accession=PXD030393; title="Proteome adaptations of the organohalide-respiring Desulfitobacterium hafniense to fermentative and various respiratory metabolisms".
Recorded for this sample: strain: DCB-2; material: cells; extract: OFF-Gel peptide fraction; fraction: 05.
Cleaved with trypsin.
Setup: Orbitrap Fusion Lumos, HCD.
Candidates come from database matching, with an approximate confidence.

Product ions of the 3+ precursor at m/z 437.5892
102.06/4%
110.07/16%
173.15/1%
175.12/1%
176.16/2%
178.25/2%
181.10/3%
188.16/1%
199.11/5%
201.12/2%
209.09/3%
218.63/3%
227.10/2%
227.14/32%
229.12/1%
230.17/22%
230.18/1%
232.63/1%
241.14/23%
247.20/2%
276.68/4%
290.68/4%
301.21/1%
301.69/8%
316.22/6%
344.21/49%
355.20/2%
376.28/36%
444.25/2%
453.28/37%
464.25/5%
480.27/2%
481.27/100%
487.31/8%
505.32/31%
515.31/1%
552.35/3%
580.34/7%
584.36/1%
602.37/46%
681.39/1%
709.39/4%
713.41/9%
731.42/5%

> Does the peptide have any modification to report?
Yes. On the peptide: a TMT 6/10/11-plex tag on the N-terminus, deamidation on Q6 and a TMT 6/10/11-plex tag on K7.

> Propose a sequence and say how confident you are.
1. [+229.1629]-NHVEPQ[+0.9840]K[+229.1629] (99%)

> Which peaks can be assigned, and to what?
376.28 is y1, 505.32 is y2, 602.37 is y3, 301.69 is y3++, 731.42 is y4, 344.21 is b1, 481.27 is b2, 241.14 is b2++, 580.34 is b3, 290.68 is b3++, 709.39 is b4, 355.20 is b4++, 487.31 is y2-H2O, 584.36 is y3-H2O, 713.41 is y4-H2O, 464.25 is b2-NH3, 232.63 is b2-NH3++, 316.22 is a1, 453.28 is a2, 552.35 is a3, 681.39 is a4, 199.11 is EP-CO internal, 201.12 is VE-CO internal, 209.09 is EP-H2O internal, 227.10 is EP internal, 229.12 is VE internal, 102.06 is imm E, 110.07 is imm H, 230.17 is tag ion